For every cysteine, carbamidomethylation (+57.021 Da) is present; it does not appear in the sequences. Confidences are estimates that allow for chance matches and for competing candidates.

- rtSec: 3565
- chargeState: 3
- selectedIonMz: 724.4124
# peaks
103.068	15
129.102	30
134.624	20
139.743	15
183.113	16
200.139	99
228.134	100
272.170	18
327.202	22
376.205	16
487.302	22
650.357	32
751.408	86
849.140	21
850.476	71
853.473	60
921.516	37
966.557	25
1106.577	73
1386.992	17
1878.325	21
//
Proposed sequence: NLVEKTPALVNAAVTYSKPR
Estimated probability: 99%
Other possibilities: none found
Modifications: none; Elemental formula: C97H163N27O29; Mass error: +2.0 ppm; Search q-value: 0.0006; Source protein: ATP synthase F(0) complex subunit g, mitochondrial (ATP5MG, O75964); Location: 7-26; Taxon: Homo sapiens; Order taken from the database: N1-L2, E4-A8, N11-A12, S17-K18, P19-R20
Peak identities:
ion	m/z
b2	228.134
a2	200.139
y6	751.408
y10	1106.577
y7	850.476
b8	853.473
y8	921.516
y5	650.357
b9	966.557
b3	327.202
y4	487.302
y2	272.170
y6(2+)	376.205

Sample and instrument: The sample derives from Homo sapiens. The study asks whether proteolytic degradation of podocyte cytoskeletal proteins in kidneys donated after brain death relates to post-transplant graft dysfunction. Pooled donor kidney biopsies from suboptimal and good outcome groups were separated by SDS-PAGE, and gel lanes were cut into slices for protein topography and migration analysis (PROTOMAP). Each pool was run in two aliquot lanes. The peptides result from digestion with trypsin. Spectra were acquired on Q Exactive HF.